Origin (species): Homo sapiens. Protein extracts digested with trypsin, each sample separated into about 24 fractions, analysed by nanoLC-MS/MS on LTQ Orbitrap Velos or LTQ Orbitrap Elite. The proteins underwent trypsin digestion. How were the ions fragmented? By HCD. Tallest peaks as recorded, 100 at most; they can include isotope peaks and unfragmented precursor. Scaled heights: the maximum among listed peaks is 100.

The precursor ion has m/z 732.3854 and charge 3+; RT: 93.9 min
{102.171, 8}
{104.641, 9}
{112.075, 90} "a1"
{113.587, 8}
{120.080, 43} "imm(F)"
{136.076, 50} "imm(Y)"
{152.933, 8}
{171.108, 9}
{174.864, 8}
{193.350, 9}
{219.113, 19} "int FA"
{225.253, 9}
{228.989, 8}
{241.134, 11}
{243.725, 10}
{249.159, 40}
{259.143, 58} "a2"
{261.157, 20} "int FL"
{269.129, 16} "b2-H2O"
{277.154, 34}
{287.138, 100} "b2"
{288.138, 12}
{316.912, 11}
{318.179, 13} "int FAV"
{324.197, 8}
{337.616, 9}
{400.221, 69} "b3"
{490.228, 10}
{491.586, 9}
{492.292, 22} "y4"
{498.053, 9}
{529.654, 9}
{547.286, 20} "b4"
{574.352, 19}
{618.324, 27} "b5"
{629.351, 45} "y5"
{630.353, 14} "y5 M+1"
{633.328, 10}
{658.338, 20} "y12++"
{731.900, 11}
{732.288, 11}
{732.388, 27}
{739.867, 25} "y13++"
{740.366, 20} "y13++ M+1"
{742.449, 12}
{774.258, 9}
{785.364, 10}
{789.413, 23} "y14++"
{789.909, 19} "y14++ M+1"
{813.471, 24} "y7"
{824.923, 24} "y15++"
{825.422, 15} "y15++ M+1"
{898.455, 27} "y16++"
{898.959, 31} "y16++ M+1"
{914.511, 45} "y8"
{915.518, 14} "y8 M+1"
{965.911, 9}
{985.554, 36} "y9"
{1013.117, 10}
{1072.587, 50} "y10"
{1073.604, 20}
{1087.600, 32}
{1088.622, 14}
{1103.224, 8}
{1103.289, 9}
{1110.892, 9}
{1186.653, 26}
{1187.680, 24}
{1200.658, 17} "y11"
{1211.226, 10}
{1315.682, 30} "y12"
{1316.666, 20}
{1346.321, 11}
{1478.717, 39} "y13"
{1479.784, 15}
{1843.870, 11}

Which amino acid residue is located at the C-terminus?
R, arginine.

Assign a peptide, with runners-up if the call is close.
  [Acetyl]-PFLFAVYDQSATALHFLGR	90%

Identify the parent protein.
Angiotensinogen (AGT, P01019), residues 450 to 468.